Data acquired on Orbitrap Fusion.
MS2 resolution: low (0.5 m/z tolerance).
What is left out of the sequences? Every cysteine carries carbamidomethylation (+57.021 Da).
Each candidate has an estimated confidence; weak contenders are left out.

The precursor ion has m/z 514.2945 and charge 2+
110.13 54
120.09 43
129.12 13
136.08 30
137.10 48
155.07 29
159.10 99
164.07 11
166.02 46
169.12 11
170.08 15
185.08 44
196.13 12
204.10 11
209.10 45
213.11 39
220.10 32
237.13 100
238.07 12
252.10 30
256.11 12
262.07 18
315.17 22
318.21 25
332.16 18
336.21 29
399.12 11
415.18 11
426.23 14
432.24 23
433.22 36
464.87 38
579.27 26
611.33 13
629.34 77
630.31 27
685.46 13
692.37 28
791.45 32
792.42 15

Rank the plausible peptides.
VHVIFNYK[Label:13C(6)15N(2)]
ID confidence: confident, 99%

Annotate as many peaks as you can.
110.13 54 imm(H)
120.09 43 imm(F)
129.12 13 ?
136.08 30 imm(Y)
137.10 48 y1-H2O
155.07 29 y1
159.10 99 ?
164.07 11 ?
166.02 46 ?
169.12 11 ?
170.08 15 ?
185.08 44 ?
196.13 12 ?
204.10 11 ?
209.10 45 a2
213.11 39 ?
220.10 32 ?
237.13 100 b2
238.07 12 ?
252.10 30 ?
256.11 12 ?
262.07 18 ?
315.17 22 ?
318.21 25 y2 or b3-H2O
332.16 18 ?
336.21 29 b3
399.12 11 ?
415.18 11 y3-NH3
426.23 14 ?
432.24 23 y3
433.22 36 ?
464.87 38 y7 2+
579.27 26 y4
611.33 13 ?
629.34 77 ?
630.31 27 ?
685.46 13 ?
692.37 28 y5
791.45 32 y6
792.42 15 y6 isotope

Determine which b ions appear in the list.
b2 and b3.

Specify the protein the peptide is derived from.
Calreticulin (CALR, P27797), residues 144 to 151.